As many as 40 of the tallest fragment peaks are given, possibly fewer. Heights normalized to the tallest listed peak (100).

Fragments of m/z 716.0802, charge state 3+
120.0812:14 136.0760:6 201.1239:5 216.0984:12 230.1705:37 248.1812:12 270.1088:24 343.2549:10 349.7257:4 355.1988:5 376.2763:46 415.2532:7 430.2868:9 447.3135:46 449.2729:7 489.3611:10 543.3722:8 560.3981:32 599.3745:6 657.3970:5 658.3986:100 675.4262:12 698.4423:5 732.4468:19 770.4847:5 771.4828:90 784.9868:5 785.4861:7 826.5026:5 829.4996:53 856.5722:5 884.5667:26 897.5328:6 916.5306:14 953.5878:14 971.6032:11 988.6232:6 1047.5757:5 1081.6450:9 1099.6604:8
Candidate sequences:
  [TMT6plex]-LSLDLLSQMSPGDLAK[TMT6plex] - 0.99
Modified residues: a TMT 6/10/11-plex tag on the N-terminus and a TMT 6/10/11-plex tag on K16
Molecular formula: C89[13C]8H166N20[15N]2O29S
Share of listed intensity explained: 85%
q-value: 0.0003
From protein: E3 ubiquitin-protein ligase LRSAM1 (LRSAM1, Q6UWE0)
Position in protein: 595-610
Species: Homo sapiens
Observed mass: 2145.219 Da
Order not fixed by the main ion series: none
Ion assignments: internal-SL = 201.1239 | internal-SQ = 216.0984 | intact tag = 230.1705 | internal-PGD = 270.1088 | b1 = 343.2549 | y1 = 376.2763 | y6 2+ = 415.2532 | b2 = 430.2868 | y2 = 447.3135 | b3 = 543.3722 | y3 = 560.3981 | b4 = 658.3986 | y4 = 675.4262 | y5 = 732.4468 | b5 = 771.4828 | y6 = 829.4996 | a6 = 856.5722 | b6 = 884.5667 | y7 = 916.5306 | b7-H2O = 953.5878 | b7 = 971.6032 | y8 = 1047.5757 | b8-H2O = 1081.6450 | b8 = 1099.6604

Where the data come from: organism=Homo sapiens. Experimental condition: material: lung tissue; clinical group: never-smoker lung adenocarcinoma without EGFR or ALK alteration; extract: tryptic peptides, high-pH reversed-phase fraction, global proteome; fraction: 20. The proteins were cleaved with trypsin. Setup: Q Exactive, HCD.